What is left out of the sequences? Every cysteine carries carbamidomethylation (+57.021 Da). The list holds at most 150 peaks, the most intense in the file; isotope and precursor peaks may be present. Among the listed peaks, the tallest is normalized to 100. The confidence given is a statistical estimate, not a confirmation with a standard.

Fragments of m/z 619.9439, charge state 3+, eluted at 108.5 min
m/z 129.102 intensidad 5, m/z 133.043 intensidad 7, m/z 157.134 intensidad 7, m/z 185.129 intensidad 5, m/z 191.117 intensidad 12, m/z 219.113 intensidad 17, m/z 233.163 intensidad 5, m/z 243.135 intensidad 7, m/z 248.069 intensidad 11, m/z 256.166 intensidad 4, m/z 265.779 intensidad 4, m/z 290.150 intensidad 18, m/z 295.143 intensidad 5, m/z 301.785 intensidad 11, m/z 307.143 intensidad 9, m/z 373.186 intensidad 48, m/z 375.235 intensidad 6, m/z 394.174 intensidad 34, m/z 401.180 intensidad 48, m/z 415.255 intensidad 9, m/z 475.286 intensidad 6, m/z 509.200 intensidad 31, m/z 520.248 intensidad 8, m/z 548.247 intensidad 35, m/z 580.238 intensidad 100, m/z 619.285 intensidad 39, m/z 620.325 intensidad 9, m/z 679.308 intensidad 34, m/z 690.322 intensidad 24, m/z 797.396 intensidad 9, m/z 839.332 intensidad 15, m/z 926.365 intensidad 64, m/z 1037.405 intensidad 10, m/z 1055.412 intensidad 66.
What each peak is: 307.143 y2, 394.174 y3, 509.200 y4, 580.238 y5, 679.308 y6, 839.332 y7, 926.365 y8, 1055.412 y9, 401.180 b4, 548.247 b5, 690.322 b7, 129.102 y1-H2O, 1037.405 y9-H2O, 373.186 a4, 157.134 AI-CO internal, 185.129 AI internal, 191.117 AF-CO internal, 219.113 AF internal, 243.135 IE internal, 248.069 SC internal, 256.166 AAI internal, 290.150 AAF internal, 295.143 FF internal, 133.043 imm C(cam)
Top hit: [-17.0265]-QAAFFAAIESCVADSCK (confident, 99%)
Mods: cyclisation to pyroglutamate on the N-terminus; Monoisotopic mass: 1856.8073 Da; Precursor mass error: +1.4 ppm; Explained intensity: 85%; Cleavages seen: 11 of 16; Source protein: CFEM domain-containing protein (SMACR_05192, A0A8S8ZNW4); Protein positions: 62-78; Protein's organism: Sordaria macrospora; Neutral mass: 1856.810 Da; Residues the ladder does not order: Q1-F4, C16-K17

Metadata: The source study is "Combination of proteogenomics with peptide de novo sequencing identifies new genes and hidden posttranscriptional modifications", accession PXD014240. The sample comes from Sordaria macrospora. Recorded for this sample: strain: R19027 (wild type); genotype: wild type; genome: PRJNA391581; material: mycelium; time: 7 days; medium: BMM liquid medium; method: trypsin digestion, pH 8. The protein sample was treated with trypsin for digestion.